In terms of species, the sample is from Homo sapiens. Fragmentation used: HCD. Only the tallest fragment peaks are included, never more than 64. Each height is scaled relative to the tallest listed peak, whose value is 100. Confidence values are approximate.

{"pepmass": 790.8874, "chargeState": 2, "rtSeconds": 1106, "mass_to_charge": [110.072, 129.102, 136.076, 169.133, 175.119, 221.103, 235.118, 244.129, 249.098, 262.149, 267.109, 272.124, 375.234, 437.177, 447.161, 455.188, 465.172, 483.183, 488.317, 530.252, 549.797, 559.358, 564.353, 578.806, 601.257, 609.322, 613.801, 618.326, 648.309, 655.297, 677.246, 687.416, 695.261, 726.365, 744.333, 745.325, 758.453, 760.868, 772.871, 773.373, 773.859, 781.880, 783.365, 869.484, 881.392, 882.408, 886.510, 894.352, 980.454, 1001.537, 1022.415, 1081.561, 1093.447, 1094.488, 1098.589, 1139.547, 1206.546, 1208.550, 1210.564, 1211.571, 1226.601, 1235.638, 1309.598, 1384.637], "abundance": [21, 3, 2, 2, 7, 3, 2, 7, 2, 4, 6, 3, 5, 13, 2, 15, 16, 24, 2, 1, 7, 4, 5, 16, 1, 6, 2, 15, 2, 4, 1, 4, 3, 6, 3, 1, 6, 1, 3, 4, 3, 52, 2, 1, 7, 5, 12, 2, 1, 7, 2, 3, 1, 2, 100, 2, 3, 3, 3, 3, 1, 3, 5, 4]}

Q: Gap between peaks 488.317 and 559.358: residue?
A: The spacing comes out at 71.041. That corresponds to alanine (A), residue mass 71.037.

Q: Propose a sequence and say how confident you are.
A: ESEHPDQAQAILSR, 99%

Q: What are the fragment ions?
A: y(1)+ = 175.119 | y(2)+ = 262.149 | y(3)+ = 375.234 | y(4)+ = 488.317 | y(5)+ = 559.358 | y(6)+ = 687.416 | y(7)+ = 758.453 | y(8)+ = 886.510 | y(9)+ = 1001.537 | y(10)+ = 1098.589 | y(10)++ = 549.797 | y(11)+ = 1235.638 | y(11)++ = 618.326 | y(13)++ = 726.365 | b(4)+ = 483.183 | b(6)+ = 695.261 | b(8)+ = 894.352 | b(9)+ = 1022.415 | b(10)+ = 1093.447 | b(11)+ = 1206.546 | y(8)-NH3+ = 869.484 | y(10)-NH3+ = 1081.561 | y(11)-H2O++ = 609.322 | b(4)-H2O+ = 465.172 | b(6)-H2O+ = 677.246 | a(4)+ = 455.188 | p-H2O++ = 781.880 | int HP = 235.118 | int EH-H2O = 249.098 | int EH = 267.109 | imm. H = 110.072

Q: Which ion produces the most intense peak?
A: Ion y(10)+ is the peak at m/z 1098.589: the last 10 residues (PDQAQAILSR), charge 1+.